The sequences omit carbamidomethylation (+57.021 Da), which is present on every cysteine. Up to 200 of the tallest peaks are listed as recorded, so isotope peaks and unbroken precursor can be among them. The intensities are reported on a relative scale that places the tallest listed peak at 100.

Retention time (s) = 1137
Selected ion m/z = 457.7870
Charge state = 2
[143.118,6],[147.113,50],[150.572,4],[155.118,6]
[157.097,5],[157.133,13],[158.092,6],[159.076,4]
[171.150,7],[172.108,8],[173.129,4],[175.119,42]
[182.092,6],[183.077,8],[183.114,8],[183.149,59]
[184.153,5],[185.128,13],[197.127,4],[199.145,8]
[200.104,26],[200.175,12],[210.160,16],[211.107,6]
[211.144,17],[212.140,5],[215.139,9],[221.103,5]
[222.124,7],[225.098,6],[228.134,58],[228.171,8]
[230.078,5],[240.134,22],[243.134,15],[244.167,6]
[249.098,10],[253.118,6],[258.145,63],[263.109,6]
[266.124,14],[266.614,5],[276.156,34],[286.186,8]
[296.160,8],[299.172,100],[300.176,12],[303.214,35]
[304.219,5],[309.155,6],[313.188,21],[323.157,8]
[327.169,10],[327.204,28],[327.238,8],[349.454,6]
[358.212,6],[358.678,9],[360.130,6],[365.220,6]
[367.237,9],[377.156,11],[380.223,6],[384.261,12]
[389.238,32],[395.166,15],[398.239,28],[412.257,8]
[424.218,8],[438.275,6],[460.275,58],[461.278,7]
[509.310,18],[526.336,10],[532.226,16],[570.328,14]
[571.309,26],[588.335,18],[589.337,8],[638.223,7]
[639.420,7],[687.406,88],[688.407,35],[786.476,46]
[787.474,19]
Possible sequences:
1. KVVQALEK (prob. 99%)
Formula: C41H75N11O12
Error: -0.2 ppm
Intensity explained: 56%
Bonds covered: 7 of 7
Protein: 40S ribosomal protein S19 (MMYC01_208147, A0A175VTZ4)
Species: Madurella mycetomatis
Measured neutral mass: 913.559 Da
Fragment assignments: y1+ 147.11, a2+ 200.18, b2-H2O+ 210.16, b2-NH3+ 211.14, b2+ 228.17, y2-H2O+ 258.15, y2+ 276.16, VQA internal 299.17, VQA internal M+1 300.18, QAL internal 313.19, VVQ internal 327.20, b3+ 327.24, y3+ 389.24, VVQA internal 398.24, VQAL internal 412.26, b4-NH3+ 438.28, y4+ 460.28, y4+ M+1 461.28, b5-NH3+ 509.31, b5+ 526.34, y5-H2O+ 570.33, y5-NH3+ 571.31, y5+ 588.34, y5+ M+1 589.34, b6+ 639.42, y6+ 687.41, y6+ M+1 688.41, y7+ 786.48, y7+ M+1 787.47

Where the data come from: Organism of origin: Madurella mycetomatis. Sample conditions: strain: MM55; material: mycelia; treatment: iron limitation; time: 7 days; medium: iron-deplete yeast nitrogen base with glucose and glutamine, pH 6.5; extract: SDS lysate, FASP tryptic digest. Peptides were generated by digestion with trypsin. Spectra from Q Exactive, fragmentation method HCD.